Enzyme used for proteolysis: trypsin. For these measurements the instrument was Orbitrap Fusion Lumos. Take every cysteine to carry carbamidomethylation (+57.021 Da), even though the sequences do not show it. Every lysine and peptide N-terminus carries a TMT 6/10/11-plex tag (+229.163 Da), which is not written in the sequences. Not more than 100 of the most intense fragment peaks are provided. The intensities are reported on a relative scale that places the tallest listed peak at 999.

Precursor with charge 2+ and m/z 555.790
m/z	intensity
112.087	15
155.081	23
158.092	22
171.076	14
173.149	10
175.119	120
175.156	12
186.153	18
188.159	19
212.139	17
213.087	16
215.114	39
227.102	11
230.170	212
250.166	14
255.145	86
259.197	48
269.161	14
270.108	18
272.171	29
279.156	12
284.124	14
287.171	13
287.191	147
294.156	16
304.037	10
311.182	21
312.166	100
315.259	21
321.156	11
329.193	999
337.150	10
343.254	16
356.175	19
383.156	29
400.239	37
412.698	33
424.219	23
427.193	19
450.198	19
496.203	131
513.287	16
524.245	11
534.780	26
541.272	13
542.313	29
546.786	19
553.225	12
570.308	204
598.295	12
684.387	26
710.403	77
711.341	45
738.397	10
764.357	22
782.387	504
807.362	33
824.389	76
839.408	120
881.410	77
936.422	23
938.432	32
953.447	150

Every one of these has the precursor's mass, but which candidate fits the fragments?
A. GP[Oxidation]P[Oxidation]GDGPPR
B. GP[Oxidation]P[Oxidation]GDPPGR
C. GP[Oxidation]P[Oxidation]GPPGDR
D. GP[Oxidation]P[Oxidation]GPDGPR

D: GP[Oxidation]P[Oxidation]GPDGPR. Match counts for b and y ions: 13 for A, 13 for B, 11 for C and 15 for D.

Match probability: 90%
Fragment assignments: {"112.087": "R-NH3 immonium", "155.081": "GP internal", "158.092": "y1-NH3", "171.076": "P[Oxidation]G internal", "175.119": "y1", "213.087": "PD internal", "227.102": "P[Oxidation]P[Oxidation] internal", "230.170": "intact tag", "255.145": "y2-NH3", "259.197": "a1", "270.108": "GPD internal", "272.171": "y2", "284.124": "P[Oxidation]P[Oxidation]G internal", "287.191": "b1", "311.182": "y3-H2O", "312.166": "y3-NH3", "329.193": "y3", "356.175": "y7^2", "383.156": "P[Oxidation]GPD internal", "400.239": "b2", "412.698": "y8^2", "427.193": "y4-NH3", "496.203": "P[Oxidation]P[Oxidation]GPD internal", "513.287": "b3", "524.245": "y5-NH3", "541.272": "y5", "542.313": "a4", "546.786": "precursor-H2O^2", "553.225": "P[Oxidation]P[Oxidation]GPDG internal", "570.308": "b4", "598.295": "y6", "711.341": "y7", "782.387": "b6", "807.362": "y8-NH3", "824.389": "y8", "839.408": "b7"}